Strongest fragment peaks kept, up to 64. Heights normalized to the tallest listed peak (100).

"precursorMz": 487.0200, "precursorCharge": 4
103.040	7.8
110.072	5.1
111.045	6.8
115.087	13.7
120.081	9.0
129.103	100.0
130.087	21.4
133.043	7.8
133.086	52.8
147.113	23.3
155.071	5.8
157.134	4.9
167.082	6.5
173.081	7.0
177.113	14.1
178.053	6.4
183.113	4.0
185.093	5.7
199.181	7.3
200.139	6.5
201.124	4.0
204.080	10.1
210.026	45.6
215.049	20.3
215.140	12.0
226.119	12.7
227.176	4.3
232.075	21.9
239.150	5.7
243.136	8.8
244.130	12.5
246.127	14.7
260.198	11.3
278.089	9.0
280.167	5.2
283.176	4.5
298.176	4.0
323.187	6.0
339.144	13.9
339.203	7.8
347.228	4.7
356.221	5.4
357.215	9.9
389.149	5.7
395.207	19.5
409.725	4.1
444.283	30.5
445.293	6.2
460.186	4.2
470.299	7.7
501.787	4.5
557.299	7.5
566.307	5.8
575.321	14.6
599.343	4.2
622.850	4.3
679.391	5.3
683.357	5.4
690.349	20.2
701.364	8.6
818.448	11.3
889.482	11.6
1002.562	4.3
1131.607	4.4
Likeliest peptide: AC[+57.0215]LDKLIELAKDMPSLK
How sure: 99%
Lower-ranked matches: none found
Mods: carbamidomethylation on C2
Chemical formula: C85H149N21O26S2
Explained intensity: 51%
Protein: Myeloid cell nuclear differentiation antigen (MNDA, P41218)
Protein positions: 60-76
Observed mass: 1944.051 Da
Stretches of unproven order: A1-C2, L3-D4
Annotated peaks: 129.103 y1-H2O, 130.087 y1-NH3, 133.043 Imm-C(cam), 147.113 y1, 204.080 a2, 232.075 b2, 260.198 y2, 280.167 internal PSL-H2O, 298.176 internal PSL, 347.228 y3, 356.221 internal LIE, 357.215 internal LDK, 389.149 internal C[+57.0215]LD, 409.725 y7^2, 444.283 y4, 460.186 b4, 470.299 internal LDKL, 501.787 y9^2, 557.299 y10-H2O^2, 566.307 y10^2, 575.321 y5, 622.850 y11^2, 679.391 y12^2, 683.357 b6-H2O, 690.349 y6, 701.364 b6, 818.448 y7, 889.482 y8, 1002.562 y9, 1131.607 y10

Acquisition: Organism of origin: Homo sapiens. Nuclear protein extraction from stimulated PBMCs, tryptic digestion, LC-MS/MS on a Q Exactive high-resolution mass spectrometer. Experimental condition: material: peripheral blood mononuclear cells; treatment: inflammatory stimulation; extract: nuclear proteins; method: Q Exactive LC-MS/MS. Fragmentation used: HCD.